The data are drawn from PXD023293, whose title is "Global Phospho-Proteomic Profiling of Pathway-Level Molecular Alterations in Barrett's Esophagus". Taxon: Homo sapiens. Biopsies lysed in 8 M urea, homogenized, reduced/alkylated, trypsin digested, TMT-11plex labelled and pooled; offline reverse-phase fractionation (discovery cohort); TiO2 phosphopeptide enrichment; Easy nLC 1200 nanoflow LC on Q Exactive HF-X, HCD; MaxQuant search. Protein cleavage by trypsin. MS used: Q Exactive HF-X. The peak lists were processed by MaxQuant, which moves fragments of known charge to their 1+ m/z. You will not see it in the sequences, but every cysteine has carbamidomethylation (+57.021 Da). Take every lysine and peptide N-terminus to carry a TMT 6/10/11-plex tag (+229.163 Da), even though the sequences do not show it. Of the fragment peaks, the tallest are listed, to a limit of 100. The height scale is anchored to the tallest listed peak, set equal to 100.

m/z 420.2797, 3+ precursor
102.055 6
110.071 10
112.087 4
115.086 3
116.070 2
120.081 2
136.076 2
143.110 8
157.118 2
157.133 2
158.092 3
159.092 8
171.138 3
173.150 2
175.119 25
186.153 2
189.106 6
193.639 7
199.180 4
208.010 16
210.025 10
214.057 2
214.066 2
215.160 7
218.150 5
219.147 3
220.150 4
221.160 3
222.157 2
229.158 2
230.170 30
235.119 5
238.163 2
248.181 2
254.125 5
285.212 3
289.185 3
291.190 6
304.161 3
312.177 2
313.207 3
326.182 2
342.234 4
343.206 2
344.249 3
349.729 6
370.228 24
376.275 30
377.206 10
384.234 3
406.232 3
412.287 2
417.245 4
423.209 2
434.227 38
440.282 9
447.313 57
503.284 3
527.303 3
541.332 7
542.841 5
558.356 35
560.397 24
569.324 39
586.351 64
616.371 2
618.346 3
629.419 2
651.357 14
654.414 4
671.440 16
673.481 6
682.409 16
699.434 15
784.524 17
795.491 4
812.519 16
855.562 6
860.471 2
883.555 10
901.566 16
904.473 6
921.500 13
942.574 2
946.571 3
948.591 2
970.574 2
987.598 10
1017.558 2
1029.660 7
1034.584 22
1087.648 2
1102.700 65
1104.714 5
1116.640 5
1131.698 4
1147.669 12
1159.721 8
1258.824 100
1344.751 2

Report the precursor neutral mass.
Multiplying (m/z − 1.00728) by 3 gives a neutral mass of 1257.817 Da.

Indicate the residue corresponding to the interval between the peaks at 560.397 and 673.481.
Here the gap is 113.084, a match for leucine or isoleucine (L/I) with its residue mass of 113.084.

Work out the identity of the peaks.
[(376.275, "y1"), (447.313, "y2"), (560.397, "y3"), (673.481, "y4"), (193.639, "b1(2+)"), (229.158, "b2(2+)"), (586.351, "b3"), (699.434, "b4"), (812.519, "b5"), (883.555, "b6"), (440.282, "b2-17"), (220.150, "b2-18(2+)"), (569.324, "b3-17"), (682.409, "b4-17"), (795.491, "b5-17"), (558.356, "a3"), (671.440, "a4"), (784.524, "a5"), (855.562, "a6"), (1258.824, "p"), (102.055, "immonium E"), (112.087, "immonium R-17"), (230.170, "whole tag")]

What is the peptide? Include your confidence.
RAEILAK
How sure: almost certain

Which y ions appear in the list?
y1, y2, y3 and y4.

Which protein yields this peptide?
Delta-1-pyrroline-5-carboxylate dehydrogenase, mitochondrial (ALDH4A1, P30038), residues 140 to 146.